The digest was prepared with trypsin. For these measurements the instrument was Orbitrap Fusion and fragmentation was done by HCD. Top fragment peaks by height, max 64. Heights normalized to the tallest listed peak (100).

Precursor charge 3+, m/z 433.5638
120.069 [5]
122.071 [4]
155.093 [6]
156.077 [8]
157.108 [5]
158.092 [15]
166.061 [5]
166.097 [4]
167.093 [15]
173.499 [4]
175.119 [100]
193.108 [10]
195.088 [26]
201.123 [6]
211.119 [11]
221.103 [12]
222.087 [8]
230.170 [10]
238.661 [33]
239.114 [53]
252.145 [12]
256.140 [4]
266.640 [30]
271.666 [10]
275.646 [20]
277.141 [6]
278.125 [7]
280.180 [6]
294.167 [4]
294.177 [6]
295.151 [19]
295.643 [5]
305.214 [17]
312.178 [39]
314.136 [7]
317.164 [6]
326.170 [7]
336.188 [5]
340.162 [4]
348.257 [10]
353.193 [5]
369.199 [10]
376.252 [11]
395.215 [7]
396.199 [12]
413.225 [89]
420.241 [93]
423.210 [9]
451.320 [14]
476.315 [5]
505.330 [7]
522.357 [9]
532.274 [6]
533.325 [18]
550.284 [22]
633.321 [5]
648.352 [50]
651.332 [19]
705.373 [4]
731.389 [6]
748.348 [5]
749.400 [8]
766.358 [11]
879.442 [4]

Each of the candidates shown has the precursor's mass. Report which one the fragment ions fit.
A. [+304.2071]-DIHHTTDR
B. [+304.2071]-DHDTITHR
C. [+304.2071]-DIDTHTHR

Candidate C, [+304.2071]-DIDTHTHR. In terms of matched b and y ions, the counts are 5 for A, 5 for B and 13 for C.

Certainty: very strong, 99%
Peaks accounted for: y1-H2O at 157.108; y1-NH3 at 158.092; y1 at 175.119; int(TH-CO) at 211.119; int(TH-H2O) at 221.103; int(TH) at 239.114; y4-H2O++ at 266.640; y4++ at 275.646; y2-H2O at 294.167; y2-NH3 at 295.151; whole tag at 305.214; y2 at 312.178; y5-H2O++ at 317.164; y5++ at 326.170; int(THT) at 340.162; y3-H2O at 395.215; y3-NH3 at 396.199; y3 at 413.225; b1 at 420.241; a2 at 505.330; y4-H2O at 532.274; b2 at 533.325; y4 at 550.284; y5-H2O at 633.321; b3 at 648.352; y5 at 651.332; b4-H2O at 731.389; y6-H2O at 748.348; b4 at 749.400; y6 at 766.358; y7 at 879.442